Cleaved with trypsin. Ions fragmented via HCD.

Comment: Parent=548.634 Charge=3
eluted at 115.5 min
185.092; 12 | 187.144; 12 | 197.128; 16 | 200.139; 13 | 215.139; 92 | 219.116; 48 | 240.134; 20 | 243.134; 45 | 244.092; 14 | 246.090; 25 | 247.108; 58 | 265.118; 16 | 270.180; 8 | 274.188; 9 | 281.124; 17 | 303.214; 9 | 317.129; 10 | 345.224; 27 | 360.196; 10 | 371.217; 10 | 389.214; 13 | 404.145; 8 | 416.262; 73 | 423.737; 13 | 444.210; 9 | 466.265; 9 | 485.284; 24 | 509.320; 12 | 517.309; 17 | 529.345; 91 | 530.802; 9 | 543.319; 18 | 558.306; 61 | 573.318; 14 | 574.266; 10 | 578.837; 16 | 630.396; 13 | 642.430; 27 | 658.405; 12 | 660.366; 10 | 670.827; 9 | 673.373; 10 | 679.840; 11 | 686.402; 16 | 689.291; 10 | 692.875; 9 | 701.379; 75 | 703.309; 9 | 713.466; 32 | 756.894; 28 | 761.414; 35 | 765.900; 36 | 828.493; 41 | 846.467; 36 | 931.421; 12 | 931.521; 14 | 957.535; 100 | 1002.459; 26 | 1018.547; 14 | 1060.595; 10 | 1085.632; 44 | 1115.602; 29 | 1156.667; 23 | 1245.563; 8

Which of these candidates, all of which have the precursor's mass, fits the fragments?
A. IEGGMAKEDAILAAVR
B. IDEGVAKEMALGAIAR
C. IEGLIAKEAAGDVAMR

(A)

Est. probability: 99%
Interpreted peaks: y9 at 957.535, a2 at 215.139, y5 at 529.345, y14++ at 701.379, y4 at 416.262, b2 at 243.134, y10 at 1085.632, y8 at 828.493, y15++ at 765.900, y7 at 713.466, y15-H2O++ at 756.894, y3 at 345.224, y6 at 642.430, b10 at 1002.459, int(GGM) at 246.090, y11 at 1156.667, y10++ at 543.319, y11++ at 578.837, int(EGG) at 244.092, int(AK) at 200.139, b9 at 931.421, int(GGMA) at 317.129, int(AKED) at 444.210, y2 at 274.188
Likely co-fragmented peptide: M(+15.99)VIGIPSGITEVEKR [z=3] - y2 at 303.214, b3 at 360.196, y5 at 660.366, y6 at 761.414, y8 at 931.521, y9 at 1018.547, y10 at 1115.602